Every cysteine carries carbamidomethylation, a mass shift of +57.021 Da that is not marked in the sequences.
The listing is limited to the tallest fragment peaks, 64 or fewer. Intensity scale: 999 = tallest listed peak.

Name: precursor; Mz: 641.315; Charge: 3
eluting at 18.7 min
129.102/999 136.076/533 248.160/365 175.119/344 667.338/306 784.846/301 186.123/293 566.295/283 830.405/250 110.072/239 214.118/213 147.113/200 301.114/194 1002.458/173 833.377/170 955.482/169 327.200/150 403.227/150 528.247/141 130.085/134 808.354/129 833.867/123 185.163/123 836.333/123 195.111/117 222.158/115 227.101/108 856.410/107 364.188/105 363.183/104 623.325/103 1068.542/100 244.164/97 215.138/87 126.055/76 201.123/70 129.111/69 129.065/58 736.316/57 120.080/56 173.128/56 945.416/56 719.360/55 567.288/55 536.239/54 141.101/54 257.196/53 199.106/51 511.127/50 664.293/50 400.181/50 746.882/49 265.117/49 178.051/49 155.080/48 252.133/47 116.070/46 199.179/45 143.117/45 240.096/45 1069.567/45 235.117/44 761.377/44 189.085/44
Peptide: KKPPPEENGDYTYVER - 99%
Molecular formula: C85H128N22O29; Intensity explained: 50%; Source protein: Alpha-ketoglutarate-dependent dioxygenase alkB homolog 3 (ALKBH3, Q96Q83); Protein positions: 219-234; Protein's organism: Homo sapiens; Measured neutral mass: 1920.923 Da
Explained peaks: 129.102 -> b2^2, 136.076 -> Imm-Y, 175.119 -> y1, 195.111 -> internal-PP, 199.106 -> internal-PE-CO, 227.101 -> internal-PE, 257.196 -> b2, 265.117 -> internal-YT, 301.114 -> internal-ENG, 364.188 -> internal-TYV, 403.227 -> y3, 566.295 -> y4, 664.293 -> internal-PPPEEN, 667.338 -> y5, 736.316 -> y12^2, 784.846 -> y13^2, 830.405 -> y6, 833.377 -> y14^2, 945.416 -> y7, 1002.458 -> y8

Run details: Material from Homo sapiens was analysed. Sample conditions: strain: HEK293T; material: cells; genotype: Flag empty vector; treatment: pull-down control (Flag empty vector); extract: anti-Flag immunoprecipitate. Proteins were proteolysed with trypsin. Instrument used: Q Exactive. Fragmentation used: HCD.